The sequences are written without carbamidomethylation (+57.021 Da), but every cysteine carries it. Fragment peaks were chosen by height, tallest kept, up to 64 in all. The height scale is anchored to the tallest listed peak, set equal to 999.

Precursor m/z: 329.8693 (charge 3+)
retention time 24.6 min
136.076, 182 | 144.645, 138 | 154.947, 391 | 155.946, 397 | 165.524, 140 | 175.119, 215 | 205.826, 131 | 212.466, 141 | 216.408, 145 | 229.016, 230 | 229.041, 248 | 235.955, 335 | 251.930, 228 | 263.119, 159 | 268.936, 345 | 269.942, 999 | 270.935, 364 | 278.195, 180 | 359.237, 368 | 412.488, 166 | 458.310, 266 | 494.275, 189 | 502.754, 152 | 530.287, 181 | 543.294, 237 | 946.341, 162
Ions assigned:
175.119	y_1 +R
359.237	y_3 +AI
458.310	y_4 +V
530.287	b_6
Candidate peptides:
  KSGASVVAIR [90%]
Mods: none; Chemical formula: C42H78N14O13; Monoisotopic mass: 986.5873 Da; Error: -1.2 ppm; Share of listed intensity explained: 15%; Bond coverage: 3 of 9; Protein match: Heterochromatin protein 1-binding protein 3 (HP1BP3, Q5SSJ5); Taxon: Homo sapiens; Observed mass: 986.586 Da

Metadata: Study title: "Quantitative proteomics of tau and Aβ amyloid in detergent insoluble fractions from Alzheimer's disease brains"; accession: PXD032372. Sample origin: Homo sapiens. Conditions of this sample: material: frontal cortex; clinical group: Alzheimer's disease. Proteolysis: Lys-N. Tandem mass spectra were obtained on Orbitrap Eclipse by means of HCD fragmentation.